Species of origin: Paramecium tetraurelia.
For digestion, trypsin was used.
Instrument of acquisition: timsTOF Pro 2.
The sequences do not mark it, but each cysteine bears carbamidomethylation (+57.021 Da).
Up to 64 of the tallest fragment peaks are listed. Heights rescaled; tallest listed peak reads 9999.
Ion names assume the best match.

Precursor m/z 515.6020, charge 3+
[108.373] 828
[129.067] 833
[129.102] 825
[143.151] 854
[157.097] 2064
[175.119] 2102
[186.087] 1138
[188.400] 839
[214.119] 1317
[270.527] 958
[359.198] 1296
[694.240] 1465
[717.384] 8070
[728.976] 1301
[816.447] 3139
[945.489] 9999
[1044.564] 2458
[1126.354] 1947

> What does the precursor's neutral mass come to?
1543.784 Da. Working: subtract the proton mass 1.00728 from the m/z, then multiply by 3.

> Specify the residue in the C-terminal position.
R, that is, arginine.

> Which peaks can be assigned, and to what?
175.119 [y1 +R] | 717.384 [y6] | 359.198 [y6++] | 816.447 [y7 +V] | 945.489 [y8 +E] | 1044.564 [y9 +V] | 157.097 [b2 +VG] | 214.119 [b3 +G] | 129.102 [a2] | 129.067 [int. GA] | 186.087 [int. GGA]

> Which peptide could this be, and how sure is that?
VGGASEVEVGEIKDR
Estimated probability: 0.99

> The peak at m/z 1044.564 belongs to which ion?
Identity of m/z 1044.564: y9 - the last 9 residues (VEVGEIKDR), charge 1+.

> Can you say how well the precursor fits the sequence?
Referenced to the computed m/z of 515.6020, the error is 0.0 ppm.

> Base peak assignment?
The peak at m/z 945.489 is the ion y8, which here means the last 8 residues (EVGEIKDR), charge 1+.